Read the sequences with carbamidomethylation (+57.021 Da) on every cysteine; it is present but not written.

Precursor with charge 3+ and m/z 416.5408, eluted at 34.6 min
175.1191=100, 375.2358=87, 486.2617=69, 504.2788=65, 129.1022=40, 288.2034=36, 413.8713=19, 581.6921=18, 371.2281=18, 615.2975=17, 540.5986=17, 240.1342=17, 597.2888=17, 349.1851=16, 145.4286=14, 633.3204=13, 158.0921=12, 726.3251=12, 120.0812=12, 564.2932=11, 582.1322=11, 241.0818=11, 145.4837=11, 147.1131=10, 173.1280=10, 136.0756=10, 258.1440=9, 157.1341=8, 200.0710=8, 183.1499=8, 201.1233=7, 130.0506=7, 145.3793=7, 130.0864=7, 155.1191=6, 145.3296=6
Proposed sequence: KELDEEESIR (confidence 99%)
Modified residues: none
Molecular formula: C51H86N14O22
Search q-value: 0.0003
Protein's organism: Homo sapiens
Precursor neutral mass: 1246.601 Da
Order taken from the database: K1-E2
Annotated peaks:
m/z 158.0921: y1-NH3
m/z 173.1280: internal SI-CO
m/z 175.1191: y1
m/z 201.1233: internal SI
m/z 240.1342: b2-H2O
m/z 258.1440: b2
m/z 288.2034: y2
m/z 371.2281: b3
m/z 375.2358: y3
m/z 486.2617: b4
m/z 504.2788: y4
m/z 597.2888: b5-H2O
m/z 615.2975: b5
m/z 633.3204: y5
m/z 726.3251: b6-H2O

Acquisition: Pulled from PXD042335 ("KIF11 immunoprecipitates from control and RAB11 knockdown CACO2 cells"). The sample derives from Homo sapiens. Conditions of this sample: strain: Caco2; material: cell lysate immunoprecipitate; genotype: RAB11 knockdown; treatment: anti-KIF11 immunoprecipitation. The digesting enzyme was trypsin. Spectra were recorded on Q Exactive HF using HCD fragmentation.